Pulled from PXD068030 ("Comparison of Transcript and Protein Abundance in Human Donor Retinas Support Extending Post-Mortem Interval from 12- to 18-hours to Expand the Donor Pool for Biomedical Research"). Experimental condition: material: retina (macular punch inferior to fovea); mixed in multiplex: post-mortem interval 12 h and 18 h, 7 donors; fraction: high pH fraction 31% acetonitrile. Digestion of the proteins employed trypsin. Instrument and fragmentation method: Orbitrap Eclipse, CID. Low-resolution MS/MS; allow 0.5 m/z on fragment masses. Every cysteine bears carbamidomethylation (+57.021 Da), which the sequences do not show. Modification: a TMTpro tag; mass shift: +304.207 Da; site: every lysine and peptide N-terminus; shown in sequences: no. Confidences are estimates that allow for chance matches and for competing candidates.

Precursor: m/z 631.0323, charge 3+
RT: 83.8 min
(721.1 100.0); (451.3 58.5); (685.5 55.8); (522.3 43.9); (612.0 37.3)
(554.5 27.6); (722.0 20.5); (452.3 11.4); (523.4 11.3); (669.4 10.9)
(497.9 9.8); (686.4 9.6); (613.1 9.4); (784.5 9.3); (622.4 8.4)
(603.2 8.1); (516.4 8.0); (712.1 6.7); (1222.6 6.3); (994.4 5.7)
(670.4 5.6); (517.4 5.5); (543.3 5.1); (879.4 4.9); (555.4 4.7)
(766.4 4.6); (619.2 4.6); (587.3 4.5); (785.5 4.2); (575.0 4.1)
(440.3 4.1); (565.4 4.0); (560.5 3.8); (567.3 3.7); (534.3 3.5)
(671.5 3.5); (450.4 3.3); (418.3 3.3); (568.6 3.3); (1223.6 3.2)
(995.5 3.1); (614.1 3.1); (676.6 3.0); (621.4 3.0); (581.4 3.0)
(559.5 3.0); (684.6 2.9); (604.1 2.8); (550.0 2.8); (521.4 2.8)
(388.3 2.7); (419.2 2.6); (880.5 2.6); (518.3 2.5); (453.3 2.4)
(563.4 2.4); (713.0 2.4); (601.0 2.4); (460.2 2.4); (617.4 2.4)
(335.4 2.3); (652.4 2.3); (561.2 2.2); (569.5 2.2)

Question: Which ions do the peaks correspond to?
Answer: 451.3 [y1 +K], 522.3 [y2 +A], 669.4 [y3 +F], 784.5 [y4 +D], 418.3 [b1 +L], 581.4 [b2 +Y], 1222.6 [b8], 612.0 [b8^2], 685.5 [b9^2 +F], 721.1 [b10^2 +A], 497.9 [b6^2 or y6-H2O^2], 554.5 [b7^2 or y7-H2O^2], 452.3 [y1+i], 523.4 [y2+i], 670.4 [y3+i], 785.5 [y4+i], 1223.6 [b8+i]

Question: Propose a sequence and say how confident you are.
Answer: LYANLDLDFAK
Certainty: 0.99

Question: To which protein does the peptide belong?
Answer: Rapamycin-insensitive companion of mTOR (RICTOR, Q6R327), residues 587 to 597.

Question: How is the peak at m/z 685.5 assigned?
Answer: mz=685.5; ion=b9^2; description=the first 9 residues (LYANLDLDF), charge 2+

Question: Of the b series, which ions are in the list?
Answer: b1, b2, b8, b9 and b10.

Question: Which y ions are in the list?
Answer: y1, y2, y3 and y4.